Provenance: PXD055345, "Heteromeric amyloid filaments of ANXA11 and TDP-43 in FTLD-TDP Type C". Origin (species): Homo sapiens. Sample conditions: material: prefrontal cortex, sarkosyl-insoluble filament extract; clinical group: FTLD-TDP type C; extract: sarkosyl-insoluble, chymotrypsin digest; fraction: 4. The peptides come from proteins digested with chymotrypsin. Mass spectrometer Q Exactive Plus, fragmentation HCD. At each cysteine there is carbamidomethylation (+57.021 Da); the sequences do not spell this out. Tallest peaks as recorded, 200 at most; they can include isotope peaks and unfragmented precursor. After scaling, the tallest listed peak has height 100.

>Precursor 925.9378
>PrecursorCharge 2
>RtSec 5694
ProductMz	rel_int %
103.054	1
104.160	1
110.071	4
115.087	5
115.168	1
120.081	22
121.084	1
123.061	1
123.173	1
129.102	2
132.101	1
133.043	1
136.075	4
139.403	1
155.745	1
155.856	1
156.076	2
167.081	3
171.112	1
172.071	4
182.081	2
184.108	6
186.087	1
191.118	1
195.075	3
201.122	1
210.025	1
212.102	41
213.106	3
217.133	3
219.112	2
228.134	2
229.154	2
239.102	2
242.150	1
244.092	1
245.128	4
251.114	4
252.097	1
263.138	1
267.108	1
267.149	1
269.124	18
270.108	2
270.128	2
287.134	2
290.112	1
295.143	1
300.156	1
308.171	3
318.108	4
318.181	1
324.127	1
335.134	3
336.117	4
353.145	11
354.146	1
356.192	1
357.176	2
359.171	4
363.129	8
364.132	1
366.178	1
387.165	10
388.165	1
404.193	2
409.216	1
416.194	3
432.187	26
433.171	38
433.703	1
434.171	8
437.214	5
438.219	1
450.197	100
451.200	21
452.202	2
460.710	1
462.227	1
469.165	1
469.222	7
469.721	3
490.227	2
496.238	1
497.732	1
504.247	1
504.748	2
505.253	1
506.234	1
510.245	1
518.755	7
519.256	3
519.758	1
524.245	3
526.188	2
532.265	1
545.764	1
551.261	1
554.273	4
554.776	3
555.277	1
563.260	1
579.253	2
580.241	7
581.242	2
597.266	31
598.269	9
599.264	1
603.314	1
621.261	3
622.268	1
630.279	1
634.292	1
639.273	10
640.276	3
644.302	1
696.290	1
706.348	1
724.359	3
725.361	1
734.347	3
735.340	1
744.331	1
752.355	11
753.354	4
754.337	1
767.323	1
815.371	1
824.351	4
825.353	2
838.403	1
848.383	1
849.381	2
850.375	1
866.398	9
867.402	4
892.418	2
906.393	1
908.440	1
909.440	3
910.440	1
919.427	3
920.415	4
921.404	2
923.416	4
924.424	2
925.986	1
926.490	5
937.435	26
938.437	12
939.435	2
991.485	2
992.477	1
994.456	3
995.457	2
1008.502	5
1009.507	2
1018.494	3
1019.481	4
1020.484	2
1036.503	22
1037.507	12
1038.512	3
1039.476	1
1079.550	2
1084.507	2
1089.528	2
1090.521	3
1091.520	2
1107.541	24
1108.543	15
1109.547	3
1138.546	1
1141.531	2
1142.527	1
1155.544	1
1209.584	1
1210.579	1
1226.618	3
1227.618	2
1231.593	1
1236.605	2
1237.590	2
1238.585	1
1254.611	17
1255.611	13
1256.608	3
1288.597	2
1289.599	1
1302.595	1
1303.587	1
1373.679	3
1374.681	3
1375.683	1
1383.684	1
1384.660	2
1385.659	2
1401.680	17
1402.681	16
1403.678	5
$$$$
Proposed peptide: IGHESDINAVAFFPNGY
Estimated confidence: 0.99
Mods: none; Monoisotopic mass: 1849.8635 Da; Mass error: -1.3 ppm; Intensity explained: 83%; Protein match: Guanine nucleotide-binding protein G(I)/G(S)/G(T) subunit beta-2 (GNB2, P62879); Protein positions: 223-239; Precursor neutral mass: 1849.861 Da
Interpreted peaks:
182.081	y1 +Y
239.102	y2 +G
353.145	y3 +N
450.197	y4 +P
597.266	y5 +F
744.331	y6 +F
815.371	y7 +A
171.112	b2 +IG
308.171	b3 +H
437.214	b4 +E
524.245	b5 +S
639.273	b6 +D
752.355	b7 +I
866.398	b8 +N
433.703	b8++
937.435	b9 +A
469.222	b9++
1036.503	b10 +V
518.755	b10++
1107.541	b11 +A
554.273	b11++
1254.611	b12 +F
1401.680	b13 +F
335.134	y3-H2O
336.117	y3-NH3
432.187	y4-H2O
433.171	y4-NH3
580.241	y5-NH3
506.234	b5-H2O
621.261	b6-H2O
734.347	b7-H2O
848.383	b8-H2O
919.427	b9-H2O
920.415	b9-NH3
460.710	b9-NH3++
1018.494	b10-H2O
1019.481	b10-NH3
510.245	b10-NH3++
1089.528	b11-H2O
1090.521	b11-NH3
545.764	b11-NH3++
1236.605	b12-H2O
1237.590	b12-NH3
1384.660	b13-NH3
409.216	a4
724.359	a7
838.403	a8
909.440	a9
1008.502	a10
1079.550	a11
1226.618	a12
1373.679	a13
172.071	internal NG
184.108	internal PN-CO
186.087	internal NA
191.118	internal AF-CO
212.102	internal PN
217.133	internal FP-CO
219.112	internal AF
228.134	internal IN
242.150	internal AVA
245.128	internal FP
267.108	internal HE
267.149	internal FF-CO
269.124	internal PNG
295.143	internal FF
318.181	internal VAF
324.127	internal GHE
356.192	internal NAVA
359.171	internal FPN
366.178	internal AFF
416.194	internal FPNG
469.165	internal HESD
110.071	imm(H)
120.081	imm(F)
136.075	imm(Y)
121.084	imm(F) iso1
213.106	internal PN iso1
270.128	internal PNG iso1
354.146	y3 iso1
434.171	y4-NH3 iso1
438.219	b4 iso1
451.200	y4 iso1
452.202	y4 iso2
469.721	b9++ iso1
519.256	b10++ iso1
519.758	b10++ iso2
554.776	b11++ iso1
555.277	b11++ iso2
581.242	y5-NH3 iso1
598.269	y5 iso1
622.268	b6-H2O iso1
640.276	b6 iso1
725.361	a7 iso1
753.354	b7 iso1
867.402	b8 iso1
910.440	a9 iso1
938.437	b9 iso1
939.435	b9 iso2
1009.507	a10 iso1
1020.484	b10-NH3 iso1
1037.507	b10 iso1
1038.512	b10 iso2
1091.520	b11-NH3 iso1
1108.543	b11 iso1
1109.547	b11 iso2
1227.618	a12 iso1
1238.585	b12-NH3 iso1
1255.611	b12 iso1
1256.608	b12 iso2
1374.681	a13 iso1
1375.683	a13 iso2
1385.659	b13-NH3 iso1
1402.681	b13 iso1
1403.678	b13 iso2